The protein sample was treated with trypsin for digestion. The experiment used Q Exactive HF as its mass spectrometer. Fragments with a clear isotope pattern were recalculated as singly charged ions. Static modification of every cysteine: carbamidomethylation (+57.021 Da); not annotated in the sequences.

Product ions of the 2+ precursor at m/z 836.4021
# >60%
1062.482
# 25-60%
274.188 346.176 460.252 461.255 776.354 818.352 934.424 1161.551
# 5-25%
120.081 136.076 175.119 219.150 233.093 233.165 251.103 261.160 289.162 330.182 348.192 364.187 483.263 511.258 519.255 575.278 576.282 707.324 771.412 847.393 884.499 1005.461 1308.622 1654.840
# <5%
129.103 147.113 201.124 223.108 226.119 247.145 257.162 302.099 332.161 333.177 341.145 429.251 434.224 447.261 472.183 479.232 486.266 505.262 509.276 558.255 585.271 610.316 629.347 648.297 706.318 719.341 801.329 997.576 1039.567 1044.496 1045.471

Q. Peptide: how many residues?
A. Its length is 16 residues.

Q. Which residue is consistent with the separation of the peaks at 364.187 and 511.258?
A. Gap of 147.071 observed, consistent with residue mass 147.068 for phenylalanine (F).

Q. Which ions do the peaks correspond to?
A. {"y_1": 175.119, "y_2": 289.162, "y_4": 519.255, "y_5": 648.297, "y_7": 776.354, "y_8": 847.393, "y_9": 934.424, "y_10": 1005.461, "y_11": 1062.482, "y_12": 1161.551, "y_13": 1308.622, "b_2": 251.103, "b_3": 364.187, "b_4": 511.258, "b_2-H2O": 233.093, "b_3-H2O": 346.176, "a_2": 223.108, "a_4": 483.263, "int SL": 201.124, "int FV-CO": 219.150, "int LF-CO": 233.165, "int FV": 247.145, "int LF": 261.160, "int SLF-H2O": 330.182, "int SLF": 348.192, "int SLFV": 447.261, "F immonium": 120.081, "Y immonium": 136.076}

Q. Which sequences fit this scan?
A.
  YSLFVGASAGAETENR, 99%